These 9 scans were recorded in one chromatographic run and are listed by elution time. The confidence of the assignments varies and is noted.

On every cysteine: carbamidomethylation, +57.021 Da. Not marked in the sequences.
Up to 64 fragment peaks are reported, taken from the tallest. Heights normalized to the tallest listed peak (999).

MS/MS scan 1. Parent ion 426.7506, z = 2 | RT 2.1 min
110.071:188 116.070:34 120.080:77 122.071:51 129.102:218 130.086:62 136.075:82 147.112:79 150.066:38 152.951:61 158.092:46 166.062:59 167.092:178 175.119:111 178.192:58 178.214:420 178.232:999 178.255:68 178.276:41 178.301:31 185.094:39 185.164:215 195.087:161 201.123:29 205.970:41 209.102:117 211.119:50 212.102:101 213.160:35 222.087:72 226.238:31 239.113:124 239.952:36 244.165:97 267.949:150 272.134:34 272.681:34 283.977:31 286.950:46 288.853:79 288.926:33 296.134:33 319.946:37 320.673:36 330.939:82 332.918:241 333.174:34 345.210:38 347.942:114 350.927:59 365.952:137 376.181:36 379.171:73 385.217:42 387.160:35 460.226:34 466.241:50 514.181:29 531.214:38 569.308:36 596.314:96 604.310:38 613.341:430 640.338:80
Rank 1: LVAHSTPK (about even, 45%) / IVAHSTPK (about even, 45%)
Matched peaks, taking the likeliest candidate: [(110.071, "immonium H"), (129.102, "y1-18"), (130.086, "y1-17"), (147.112, "y1"), (185.164, "a2"), (213.160, "b2"), (244.165, "y2"), (320.673, "y6^2+"), (345.210, "y3"), (569.308, "y5"), (640.338, "y6")]

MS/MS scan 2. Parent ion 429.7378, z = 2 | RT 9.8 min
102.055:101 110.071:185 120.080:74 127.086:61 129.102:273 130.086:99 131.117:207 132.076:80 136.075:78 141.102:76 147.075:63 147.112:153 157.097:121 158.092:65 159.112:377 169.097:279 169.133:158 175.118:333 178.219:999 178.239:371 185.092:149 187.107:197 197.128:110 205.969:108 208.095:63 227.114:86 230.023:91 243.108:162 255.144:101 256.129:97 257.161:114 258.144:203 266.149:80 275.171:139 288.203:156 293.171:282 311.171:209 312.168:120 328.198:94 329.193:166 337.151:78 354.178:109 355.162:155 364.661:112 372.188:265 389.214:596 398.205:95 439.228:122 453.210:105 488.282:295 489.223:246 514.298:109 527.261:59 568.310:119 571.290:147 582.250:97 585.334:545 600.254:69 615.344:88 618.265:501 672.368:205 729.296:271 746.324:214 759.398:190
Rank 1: VSSPVNQK (almost certain, 99%)
Matched peaks: [(129.102, "y1-18"), (130.086, "y1-17"), (147.112, "y1"), (159.112, "a2"), (169.097, "b2-18"), (187.107, "b2"), (256.129, "b3-18"), (257.161, "y2-18"), (258.144, "y2-17"), (275.171, "y2"), (293.171, "y5^2+"), (311.171, "internal-PVN"), (372.188, "y3-17"), (389.214, "y3"), (398.205, "internal-SPVN"), (439.228, "internal-PVNQ"), (488.282, "y4"), (568.310, "y5-17"), (585.334, "y5"), (672.368, "y6"), (759.398, "y7")]
Probable co-eluting peptide: LQECGPR (2+), giving y1 175.118, y3 329.193, y4 489.223, y5 618.265, y6 746.324

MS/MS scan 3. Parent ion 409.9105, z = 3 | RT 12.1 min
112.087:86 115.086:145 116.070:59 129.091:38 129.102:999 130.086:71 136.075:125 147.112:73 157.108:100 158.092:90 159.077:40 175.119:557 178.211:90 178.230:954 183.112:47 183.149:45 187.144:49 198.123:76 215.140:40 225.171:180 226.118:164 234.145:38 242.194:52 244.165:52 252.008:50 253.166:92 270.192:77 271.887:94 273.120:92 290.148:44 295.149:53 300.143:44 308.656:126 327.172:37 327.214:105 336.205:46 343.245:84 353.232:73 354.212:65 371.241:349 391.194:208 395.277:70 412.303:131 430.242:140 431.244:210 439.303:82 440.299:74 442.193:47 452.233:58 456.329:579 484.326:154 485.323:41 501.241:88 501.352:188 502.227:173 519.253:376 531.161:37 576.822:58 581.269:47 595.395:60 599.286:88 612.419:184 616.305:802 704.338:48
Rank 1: RITIKPQTDR (almost certain, 99%)
Matched peaks: [(112.087, "immonium R-17"), (157.108, "y1-18"), (158.092, "y1-17"), (175.119, "y1"), (187.144, "internal-IT-28"), (198.123, "internal-PQ-28"), (215.140, "internal-IT"), (226.118, "internal-PQ"), (242.194, "a2"), (253.166, "b2-17"), (270.192, "b2"), (273.120, "y2-17"), (290.148, "y2"), (300.143, "y5-17^2+"), (308.656, "y5^2+"), (343.245, "a3"), (353.232, "b3-18"), (354.212, "b3-17"), (371.241, "b3"), (391.194, "y3"), (442.193, "internal-PQTD"), (456.329, "a4"), (484.326, "b4"), (501.241, "y4-18"), (502.227, "y4-17"), (519.253, "y4"), (595.395, "b5-17"), (599.286, "y5-17"), (612.419, "b5"), (616.305, "y5")]

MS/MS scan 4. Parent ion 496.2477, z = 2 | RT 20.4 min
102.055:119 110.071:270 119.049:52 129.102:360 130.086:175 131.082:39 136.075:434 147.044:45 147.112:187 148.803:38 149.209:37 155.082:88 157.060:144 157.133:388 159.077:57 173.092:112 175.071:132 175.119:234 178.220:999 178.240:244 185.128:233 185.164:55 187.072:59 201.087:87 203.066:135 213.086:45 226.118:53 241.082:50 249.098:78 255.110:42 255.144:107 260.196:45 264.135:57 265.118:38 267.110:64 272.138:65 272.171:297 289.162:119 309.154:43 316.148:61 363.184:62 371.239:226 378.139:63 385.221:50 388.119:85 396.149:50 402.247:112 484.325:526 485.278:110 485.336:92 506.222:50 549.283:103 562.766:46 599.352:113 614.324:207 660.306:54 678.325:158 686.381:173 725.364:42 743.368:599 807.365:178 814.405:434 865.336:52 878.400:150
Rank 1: LAEEM(ox)LNR (almost certain, 99%)
Matched peaks: [(102.055, "immonium E"), (157.133, "a2"), (175.119, "y1"), (185.128, "b2"), (272.138, "y2-17"), (289.162, "y2"), (385.221, "y3-17"), (402.247, "y3"), (549.283, "y4"), (614.324, "y5-64"), (660.306, "y5-18"), (678.325, "y5"), (743.368, "y6-64"), (807.365, "y6"), (814.405, "y7-64"), (878.400, "y7")]

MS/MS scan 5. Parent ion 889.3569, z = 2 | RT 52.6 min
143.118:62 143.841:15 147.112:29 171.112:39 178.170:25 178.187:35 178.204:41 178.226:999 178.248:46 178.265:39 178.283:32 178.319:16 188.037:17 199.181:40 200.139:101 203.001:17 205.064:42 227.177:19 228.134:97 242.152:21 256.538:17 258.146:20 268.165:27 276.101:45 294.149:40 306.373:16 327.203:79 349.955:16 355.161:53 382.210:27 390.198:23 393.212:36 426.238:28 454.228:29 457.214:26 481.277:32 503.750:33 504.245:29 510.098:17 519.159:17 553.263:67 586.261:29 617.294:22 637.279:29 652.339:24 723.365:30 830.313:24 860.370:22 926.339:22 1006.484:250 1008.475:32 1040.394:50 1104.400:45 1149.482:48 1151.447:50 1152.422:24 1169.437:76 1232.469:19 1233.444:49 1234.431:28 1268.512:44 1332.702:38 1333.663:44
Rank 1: GLAGM(ox)VENCEDEYM(ox)K (highly likely, 90%)
Matched peaks: [(143.118, "a2"), (147.112, "y1"), (171.112, "b2"), (242.152, "b3"), (294.149, "y2"), (382.210, "b5-64"), (393.212, "y3-64"), (457.214, "y3"), (481.277, "b6-64"), (586.261, "y4"), (830.313, "y6"), (1104.400, "y8"), (1169.437, "y9-64"), (1233.444, "y9"), (1268.512, "y10-64")]

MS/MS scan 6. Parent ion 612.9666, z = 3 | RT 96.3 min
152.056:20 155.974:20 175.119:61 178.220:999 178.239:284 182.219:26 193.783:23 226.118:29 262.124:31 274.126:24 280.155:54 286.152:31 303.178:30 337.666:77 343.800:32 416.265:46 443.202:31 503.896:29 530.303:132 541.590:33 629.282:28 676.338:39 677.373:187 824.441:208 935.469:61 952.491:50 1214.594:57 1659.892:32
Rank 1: M(ox)PQLHDFQFFNIQR (almost certain, 99%)
Matched peaks: [(175.119, "y1"), (286.152, "y2-17"), (303.178, "y2"), (416.265, "y3"), (443.202, "b7^2+"), (530.303, "y4"), (676.338, "y10^2+"), (677.373, "y5"), (824.441, "y6"), (935.469, "y7-17"), (952.491, "y7"), (1214.594, "y9")]

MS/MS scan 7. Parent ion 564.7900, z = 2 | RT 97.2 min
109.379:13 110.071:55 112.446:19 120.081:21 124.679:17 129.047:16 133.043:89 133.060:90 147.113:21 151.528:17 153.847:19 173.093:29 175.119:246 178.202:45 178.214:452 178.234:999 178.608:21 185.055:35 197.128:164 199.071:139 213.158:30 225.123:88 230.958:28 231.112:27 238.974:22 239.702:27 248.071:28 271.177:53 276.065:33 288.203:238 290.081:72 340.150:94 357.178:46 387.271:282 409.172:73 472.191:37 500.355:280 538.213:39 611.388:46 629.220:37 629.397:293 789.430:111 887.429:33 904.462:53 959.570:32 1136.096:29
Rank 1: (pyro)-QLDCELVIR (more likely than not, 70%) / (pyro)-QLDCEIVIR (less likely, 30%)
Matched peaks, taking the likeliest candidate: [(133.043, "immonium C(cam)"), (175.119, "y1"), (197.128, "a2"), (213.158, "internal-LV"), (225.123, "b2"), (248.071, "internal-DC-28"), (271.177, "y2-17"), (276.065, "internal-DC"), (288.203, "y2"), (290.081, "internal-CE"), (340.150, "b3"), (387.271, "y3"), (500.355, "y4"), (611.388, "y5-18"), (629.220, "b5"), (629.397, "y5"), (789.430, "y6"), (887.429, "y7-17"), (904.462, "y7")]

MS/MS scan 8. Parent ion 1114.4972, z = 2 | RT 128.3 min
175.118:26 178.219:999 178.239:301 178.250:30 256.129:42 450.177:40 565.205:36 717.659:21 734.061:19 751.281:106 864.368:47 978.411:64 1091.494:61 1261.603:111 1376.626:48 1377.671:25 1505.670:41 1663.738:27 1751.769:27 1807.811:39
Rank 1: SSVFGSSAEDGLLNIWDCDR (almost certain, 99%)
Matched peaks: [(175.118, "y1"), (256.129, "b3-18"), (450.177, "y3"), (565.205, "y4"), (751.281, "y5"), (864.368, "y6"), (978.411, "y7"), (1091.494, "y8"), (1261.603, "y10"), (1376.626, "y11"), (1505.670, "y12"), (1663.738, "y14")]

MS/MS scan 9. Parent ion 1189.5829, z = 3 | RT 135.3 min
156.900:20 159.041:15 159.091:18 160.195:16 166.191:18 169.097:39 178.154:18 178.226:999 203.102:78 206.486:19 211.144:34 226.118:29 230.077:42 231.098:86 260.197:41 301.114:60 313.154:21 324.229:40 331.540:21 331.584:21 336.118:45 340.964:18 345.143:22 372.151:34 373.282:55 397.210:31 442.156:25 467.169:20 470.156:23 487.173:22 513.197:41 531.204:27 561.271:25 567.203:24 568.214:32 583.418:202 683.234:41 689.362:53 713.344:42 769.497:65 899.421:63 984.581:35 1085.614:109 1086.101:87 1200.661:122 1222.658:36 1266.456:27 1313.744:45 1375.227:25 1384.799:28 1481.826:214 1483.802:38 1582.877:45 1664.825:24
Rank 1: TENDAADTGDYMIKPQSFTPAIDTSQWPILLK (highly likely, 90%)
Matched peaks: [(159.091, "immonium W"), (203.102, "a2"), (231.098, "b2"), (260.197, "y2"), (301.114, "internal-NDA"), (324.229, "internal-PIL"), (336.118, "internal-GDY"), (345.143, "b3"), (372.151, "internal-NDAA"), (373.282, "y3"), (397.210, "internal-PAID"), (442.156, "b4-18"), (513.197, "b5-18"), (531.204, "b5"), (561.271, "internal-PQSFT"), (583.418, "y5"), (769.497, "y6"), (984.581, "y8"), (1085.614, "y9"), (1200.661, "y10"), (1266.456, "b12-18"), (1313.744, "y11"), (1375.227, "y24^2+"), (1384.799, "y12"), (1481.826, "y13"), (1582.877, "y14")]

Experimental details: Sample: Arabidopsis thaliana. The study asks whether the Arabidopsis histone chaperone ASF1 works with the HIRA (H3.3) or CAF-1 (H3.1) deposition pathway. Immunoprecipitation-mass spectrometry of tagged ASF1A and ASF1B from inflorescences identified interacting proteins, alongside genetic, chromatin and transcriptomic analyses of asf1 mutants. Protein digestion was performed with trypsin. Precursor fragmentation: HCD.